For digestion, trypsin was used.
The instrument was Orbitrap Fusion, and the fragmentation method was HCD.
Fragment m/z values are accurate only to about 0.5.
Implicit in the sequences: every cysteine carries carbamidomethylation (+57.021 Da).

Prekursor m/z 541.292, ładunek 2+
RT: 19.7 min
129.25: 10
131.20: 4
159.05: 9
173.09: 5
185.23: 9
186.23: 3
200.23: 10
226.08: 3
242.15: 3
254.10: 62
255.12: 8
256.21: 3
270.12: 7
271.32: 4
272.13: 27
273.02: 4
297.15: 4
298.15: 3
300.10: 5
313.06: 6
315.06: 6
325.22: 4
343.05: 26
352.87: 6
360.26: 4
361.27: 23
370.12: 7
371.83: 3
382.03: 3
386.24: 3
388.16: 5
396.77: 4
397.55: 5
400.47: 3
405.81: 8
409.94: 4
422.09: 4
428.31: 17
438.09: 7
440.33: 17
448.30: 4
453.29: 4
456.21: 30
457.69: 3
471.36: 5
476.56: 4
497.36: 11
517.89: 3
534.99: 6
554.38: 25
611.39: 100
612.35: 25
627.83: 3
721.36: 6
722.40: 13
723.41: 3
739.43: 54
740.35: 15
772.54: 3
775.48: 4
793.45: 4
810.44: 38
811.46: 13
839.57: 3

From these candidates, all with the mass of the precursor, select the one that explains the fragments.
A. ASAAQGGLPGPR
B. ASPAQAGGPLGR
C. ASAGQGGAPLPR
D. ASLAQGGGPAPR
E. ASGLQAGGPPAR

Pick D, ASLAQGGGPAPR.

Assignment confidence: 99%
Marked peaks:
ion	m/z
y7+	611.39
b3-H2O+ or y2-H2O+	254.10
y8+	739.43
y9+	810.44
y2+ or b3+	272.13
y3+ or b4+	343.05
y6+	554.38
y7+ M+1	612.35
y4+	440.33
y8+ M+1	740.35
y9+ M+1	811.46
b9-NH3+ or y8-NH3+	722.40
y5+	497.36
b2+	159.05
y9++	405.81
b5+	471.36
a2+	131.20
b5-H2O+	453.29